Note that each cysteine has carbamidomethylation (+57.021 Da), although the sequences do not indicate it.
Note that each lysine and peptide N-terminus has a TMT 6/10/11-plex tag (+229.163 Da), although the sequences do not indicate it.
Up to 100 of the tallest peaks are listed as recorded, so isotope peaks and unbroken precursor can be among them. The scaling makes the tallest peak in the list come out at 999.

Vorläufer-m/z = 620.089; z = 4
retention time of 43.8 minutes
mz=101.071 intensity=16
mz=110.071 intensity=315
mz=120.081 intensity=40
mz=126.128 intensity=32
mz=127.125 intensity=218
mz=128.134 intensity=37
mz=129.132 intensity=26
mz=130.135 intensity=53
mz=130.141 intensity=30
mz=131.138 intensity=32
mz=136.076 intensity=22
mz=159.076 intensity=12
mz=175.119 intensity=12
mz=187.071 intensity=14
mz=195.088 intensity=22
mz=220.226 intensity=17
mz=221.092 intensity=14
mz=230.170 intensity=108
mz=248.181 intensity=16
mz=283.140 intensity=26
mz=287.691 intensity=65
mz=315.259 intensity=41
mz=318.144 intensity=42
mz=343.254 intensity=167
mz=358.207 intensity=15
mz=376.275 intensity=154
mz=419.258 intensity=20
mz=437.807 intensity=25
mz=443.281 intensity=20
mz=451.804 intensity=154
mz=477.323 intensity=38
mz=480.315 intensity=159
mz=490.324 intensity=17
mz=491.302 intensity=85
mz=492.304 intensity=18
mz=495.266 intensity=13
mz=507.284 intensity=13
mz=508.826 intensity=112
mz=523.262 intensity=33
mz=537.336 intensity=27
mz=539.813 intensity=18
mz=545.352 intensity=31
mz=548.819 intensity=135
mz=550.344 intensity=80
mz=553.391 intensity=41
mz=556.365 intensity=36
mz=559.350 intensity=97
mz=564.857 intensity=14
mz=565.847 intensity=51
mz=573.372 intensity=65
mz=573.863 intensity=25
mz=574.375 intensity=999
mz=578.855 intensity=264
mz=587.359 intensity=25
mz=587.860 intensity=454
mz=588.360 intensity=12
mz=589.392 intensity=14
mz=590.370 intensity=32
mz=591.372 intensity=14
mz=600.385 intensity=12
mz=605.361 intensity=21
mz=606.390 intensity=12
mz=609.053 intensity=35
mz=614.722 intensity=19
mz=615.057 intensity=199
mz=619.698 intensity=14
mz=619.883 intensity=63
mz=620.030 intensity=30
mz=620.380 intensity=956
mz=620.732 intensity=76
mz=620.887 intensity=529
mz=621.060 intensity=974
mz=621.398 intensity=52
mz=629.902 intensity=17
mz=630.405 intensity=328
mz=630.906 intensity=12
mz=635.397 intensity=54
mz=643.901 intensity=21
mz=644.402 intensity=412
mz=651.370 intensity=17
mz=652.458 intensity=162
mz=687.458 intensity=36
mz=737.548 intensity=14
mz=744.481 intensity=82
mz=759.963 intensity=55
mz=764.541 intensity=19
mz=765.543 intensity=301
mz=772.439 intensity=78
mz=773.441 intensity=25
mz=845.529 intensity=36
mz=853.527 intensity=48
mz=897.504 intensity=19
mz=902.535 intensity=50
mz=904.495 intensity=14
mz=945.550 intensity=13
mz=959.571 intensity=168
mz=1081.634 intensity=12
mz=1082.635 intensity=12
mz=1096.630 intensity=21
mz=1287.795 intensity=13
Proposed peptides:
- VNITDPGQTSFLAGEQVDK, 0.90
Modifications: only the fixed ones
Calculated monoisotopic mass: 2476.3215 Da
Share of listed intensity explained: 11%
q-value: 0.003
Taxon: Oceanidesulfovibrio marinus
Observed mass: 2476.327 Da
Order not shown by the fragments: V1-N2, T4-D5, P6-A13, G14-Q16
Peak labels: 127.125 is reporter, 376.275 is y1, 230.170 is tag ion, 491.302 is y2, 772.439 is b5, 130.135 is reporter, 120.081 is imm F, 128.134 is reporter, 556.365 is b3, 131.138 is reporter, 126.128 is reporter, 590.370 is y3, 130.141 is reporter, 129.132 is reporter, 773.441 is b5 isotope, 443.281 is b2, 492.304 is y2 isotope, 101.071 is imm Q, 591.372 is y3 isotope, 904.495 is y6

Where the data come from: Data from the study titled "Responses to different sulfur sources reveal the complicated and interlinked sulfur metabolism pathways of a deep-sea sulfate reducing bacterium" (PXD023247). Source species: Oceanidesulfovibrio marinus. The enzyme used for digestion was trypsin. Measured on Q Exactive Plus (HCD).